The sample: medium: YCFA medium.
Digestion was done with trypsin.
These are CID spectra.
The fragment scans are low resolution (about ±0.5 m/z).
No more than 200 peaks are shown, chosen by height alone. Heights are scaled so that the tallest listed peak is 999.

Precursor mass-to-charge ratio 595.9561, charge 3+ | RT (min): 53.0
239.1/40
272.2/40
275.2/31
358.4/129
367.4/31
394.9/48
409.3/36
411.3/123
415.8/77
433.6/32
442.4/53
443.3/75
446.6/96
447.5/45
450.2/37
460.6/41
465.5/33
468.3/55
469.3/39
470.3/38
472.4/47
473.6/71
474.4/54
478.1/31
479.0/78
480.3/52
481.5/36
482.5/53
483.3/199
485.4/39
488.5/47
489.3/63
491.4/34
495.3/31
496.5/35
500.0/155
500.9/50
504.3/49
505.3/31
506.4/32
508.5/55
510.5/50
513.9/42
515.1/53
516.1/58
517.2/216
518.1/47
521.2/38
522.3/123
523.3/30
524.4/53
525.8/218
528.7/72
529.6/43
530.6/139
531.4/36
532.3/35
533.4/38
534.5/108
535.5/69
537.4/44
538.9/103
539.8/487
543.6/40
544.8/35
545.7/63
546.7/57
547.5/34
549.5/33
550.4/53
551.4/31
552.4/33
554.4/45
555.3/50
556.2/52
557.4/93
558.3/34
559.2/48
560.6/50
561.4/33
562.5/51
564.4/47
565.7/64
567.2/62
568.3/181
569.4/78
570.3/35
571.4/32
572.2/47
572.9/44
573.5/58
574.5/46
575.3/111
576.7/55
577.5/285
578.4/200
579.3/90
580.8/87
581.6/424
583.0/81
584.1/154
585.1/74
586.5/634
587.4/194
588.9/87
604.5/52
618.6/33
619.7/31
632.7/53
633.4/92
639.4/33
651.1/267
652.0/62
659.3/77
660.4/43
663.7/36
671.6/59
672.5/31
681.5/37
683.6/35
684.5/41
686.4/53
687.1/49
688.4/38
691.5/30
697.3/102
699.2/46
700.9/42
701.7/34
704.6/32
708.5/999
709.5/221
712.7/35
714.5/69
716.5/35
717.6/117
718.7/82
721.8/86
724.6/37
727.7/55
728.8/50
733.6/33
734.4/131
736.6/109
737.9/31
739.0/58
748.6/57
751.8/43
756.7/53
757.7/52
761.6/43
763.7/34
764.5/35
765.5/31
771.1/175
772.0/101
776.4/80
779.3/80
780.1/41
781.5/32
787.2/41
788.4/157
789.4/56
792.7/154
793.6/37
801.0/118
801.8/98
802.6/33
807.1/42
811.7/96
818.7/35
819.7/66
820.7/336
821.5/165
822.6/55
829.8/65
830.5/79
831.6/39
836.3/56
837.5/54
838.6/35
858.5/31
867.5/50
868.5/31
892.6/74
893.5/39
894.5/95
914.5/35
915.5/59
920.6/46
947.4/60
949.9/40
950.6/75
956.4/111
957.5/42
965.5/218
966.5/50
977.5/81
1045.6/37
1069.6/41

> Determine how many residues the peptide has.
Residues: 16.

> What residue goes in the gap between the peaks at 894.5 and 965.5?
It works out to 71.0, which fits alanine (A) (residue mass 71.0).

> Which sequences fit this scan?
AYKDDDGEALGEYLVK (99%)

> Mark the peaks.
y(7)²⁺ 411.3
b(9)²⁺ 483.3
y(4) 522.3
y(4) iso1 523.3
y(10)²⁺ or b(10)²⁺ 539.8
b(11)²⁺ 568.3
b(5)-H2O 575.3
y(6) 708.5
y(6) iso1 709.5
b(14)²⁺ 771.1
y(14)²⁺ 776.4
b(15)²⁺ 820.7
y(8) 892.6
y(8) iso1 893.5
b(8) 894.5
b(9) 965.5
b(9) iso1 966.5